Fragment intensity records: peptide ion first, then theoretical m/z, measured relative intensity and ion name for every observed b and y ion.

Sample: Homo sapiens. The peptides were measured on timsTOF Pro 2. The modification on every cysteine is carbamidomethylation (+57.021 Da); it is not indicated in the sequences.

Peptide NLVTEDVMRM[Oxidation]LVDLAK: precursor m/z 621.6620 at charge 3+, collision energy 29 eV
• 327.203,39 <b3>
• 446.261,34 <y4>
• 545.329,56 <y5>
• 557.293,24 <b5>
• 596.333,39 <y10++>
• 653.846,13 <y11++>
• 659.828,39 <b11++>
• 718.368,38 <y12++>
• 768.892,100 <y13++>
• 771.388,30 <b7>
• 818.426,99 <y14++>
• 874.968,34 <y15++>

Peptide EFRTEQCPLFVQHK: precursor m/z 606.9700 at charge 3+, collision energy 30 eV
• 284.172,37 <y2>
• 412.230,10 <y3>
• 433.219,50 <b3>
• 434.756,65 <y7++>
• 476.203,58 <b7++>
• 511.299,33 <y4>
• 514.771,58 <y8++>
• 524.729,46 <b8++>
• 658.367,100 <y5>
• 663.310,33 <b5>
• 771.451,39 <y6>
• 791.368,55 <b6>
• 868.504,58 <y7>
• 951.399,41 <b7>
• 1161.536,26 <b9>

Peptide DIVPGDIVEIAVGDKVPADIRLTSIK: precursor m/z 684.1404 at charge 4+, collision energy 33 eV
• 328.187,50 <b3>
• 415.777,100 <y7++>
• 482.261,37 <b5>
• 557.335,5 <y10++>
• 717.462,82 <y6>
• 809.440,41 <b8>
• 945.573,40 <y8>
• 963.057,64 <y18++>
• 1012.591,64 <y19++>
• 1016.610,37 <y9>
• 1069.133,50 <y20++>
• 1113.663,20 <y10>
• 1155.157,33 <y22++>

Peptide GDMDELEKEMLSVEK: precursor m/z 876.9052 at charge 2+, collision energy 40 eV
• 276.155,81 <y2>
• 304.096,83 <b3>
• 375.224,23 <y3>
• 462.256,75 <y4>
• 548.166,70 <b5>
• 575.340,95 <y5>
• 661.250,66 <b6>
• 706.380,45 <y6>
• 790.292,62 <b7>
• 835.423,40 <y7>
• 918.387,57 <b8>
• 963.518,45 <y8>
• 1047.430,55 <b9>
• 1092.561,73 <y9>
• 1178.470,28 <b10>
• 1291.554,100 <b11>
• 1378.587,39 <b12>
• 1477.655,19 <b13>
• 1606.698,31 <b14>

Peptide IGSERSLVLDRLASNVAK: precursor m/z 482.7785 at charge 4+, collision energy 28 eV
• 317.218,64 <y3>
• 429.761,62 <y8++>
• 431.261,65 <y4>
• 518.293,52 <y5>
• 543.817,83 <y10++>
• 589.330,6 <y6>
• 593.351,100 <y11++>
• 630.321,44 <b6>
• 649.893,67 <y12++>
• 702.414,49 <y7>
• 743.405,94 <b7>
• 806.444,53 <b15++>
• 842.473,21 <b8>
• 858.516,26 <y8>

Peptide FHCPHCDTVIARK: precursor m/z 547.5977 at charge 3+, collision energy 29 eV
• 285.135,56 <b2>
• 340.142,26 <b5++>
• 374.251,50 <y3>
• 420.157,64 <b6++>
• 445.165,100 <b3>
• 477.671,26 <b7++>
• 481.758,59 <y8++>
• 487.335,71 <y4>
• 528.195,78 <b8++>
• 550.287,75 <y9++>
• 586.404,100 <y5>
• 598.814,72 <y10++>
• 678.829,85 <y11++>
• 679.277,33 <b5>
• 687.451,24 <y6>
• 747.359,41 <y12++>
• 802.478,69 <y7>
• 839.308,35 <b6>
• 962.509,46 <y8>
• 1055.382,36 <b8>

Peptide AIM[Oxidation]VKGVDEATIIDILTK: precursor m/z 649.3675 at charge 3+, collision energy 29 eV
• 280.167,37 <b5++>
• 408.265,58 <y7++>
• 431.232,29 <b4>
• 474.329,16 <y4>
• 480.247,32 <b9++>
• 515.766,43 <b10++>
• 566.289,65 <b11++>
• 589.356,20 <y5>
• 616.343,17 <y11++>
• 622.831,46 <b12++>
• 679.373,37 <b13++>
• 702.440,100 <y6>
• 758.435,35 <y14++>
• 815.524,30 <y7>
• 830.444,20 <b8>
• 881.487,58 <y16++>
• 916.571,33 <y8>
• 959.487,27 <b9>
• 1030.524,37 <b10>
• 1131.571,27 <b11>

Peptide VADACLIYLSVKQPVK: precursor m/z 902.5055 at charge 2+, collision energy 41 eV
• 286.140,96 <b3>
• 343.234,100 <y3>
• 471.293,37 <y4>
• 517.208,58 <b5>
• 599.388,44 <y5>
• 630.292,62 <b6>
• 743.376,63 <b7>
• 785.488,67 <y7>
• 898.572,81 <y8>
• 1061.635,53 <y9>
• 1174.719,32 <y10>
• 1287.803,22 <y11>

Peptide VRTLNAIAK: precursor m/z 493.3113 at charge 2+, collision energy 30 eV
• 331.234,48 <y3>
• 470.309,52 <b4>
• 516.314,40 <y5>
• 584.352,71 <b5>
• 655.389,76 <b6>
• 730.446,38 <y7>
• 768.473,100 <b7>
• 839.510,39 <b8>